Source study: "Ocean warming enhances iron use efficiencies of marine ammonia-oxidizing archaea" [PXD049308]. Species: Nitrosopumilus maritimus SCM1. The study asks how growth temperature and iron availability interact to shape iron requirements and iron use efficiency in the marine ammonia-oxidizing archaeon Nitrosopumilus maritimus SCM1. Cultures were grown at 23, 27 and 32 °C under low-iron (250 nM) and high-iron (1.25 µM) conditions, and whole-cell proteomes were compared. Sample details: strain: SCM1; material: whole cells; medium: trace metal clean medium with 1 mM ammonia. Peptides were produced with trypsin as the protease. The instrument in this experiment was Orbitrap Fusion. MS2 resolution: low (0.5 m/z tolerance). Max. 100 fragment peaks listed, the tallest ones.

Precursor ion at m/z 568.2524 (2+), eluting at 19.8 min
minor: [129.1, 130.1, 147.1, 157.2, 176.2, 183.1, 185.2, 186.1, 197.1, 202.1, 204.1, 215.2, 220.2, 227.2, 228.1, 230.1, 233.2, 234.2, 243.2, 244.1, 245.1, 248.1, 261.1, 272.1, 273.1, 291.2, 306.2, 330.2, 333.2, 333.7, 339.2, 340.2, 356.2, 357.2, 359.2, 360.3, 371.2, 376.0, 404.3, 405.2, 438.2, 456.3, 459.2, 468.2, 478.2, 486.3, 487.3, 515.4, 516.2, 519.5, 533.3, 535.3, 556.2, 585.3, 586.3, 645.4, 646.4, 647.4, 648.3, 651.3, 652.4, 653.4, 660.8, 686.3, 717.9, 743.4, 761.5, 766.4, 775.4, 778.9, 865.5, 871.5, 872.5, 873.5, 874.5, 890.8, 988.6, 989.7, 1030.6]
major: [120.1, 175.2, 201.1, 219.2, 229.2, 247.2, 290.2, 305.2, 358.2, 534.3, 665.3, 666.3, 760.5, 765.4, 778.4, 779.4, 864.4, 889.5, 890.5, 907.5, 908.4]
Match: DIEIMEDDR
Assignment confidence: 0.99
Formula: C45H74N12O20S
Calculated mass: 1134.4863 Da
Mass error: +3.5 ppm
Backbone bonds with an ion: 7 of 8
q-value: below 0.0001
Precursor neutral mass: 1134.490 Da
Peak assignments:
a2 201.1
y5 665.3
y7 907.5
y6 778.4
b3 358.2
b2 229.2
y7 isotope 908.4
y4 534.3
y5 isotope 666.3
y2 290.2
y1 175.2
y2-H2O 272.1
y3 405.2
b3 isotope 359.2
y4 isotope 535.3
y5-NH3 648.3
a3 330.2
y1-H2O 157.2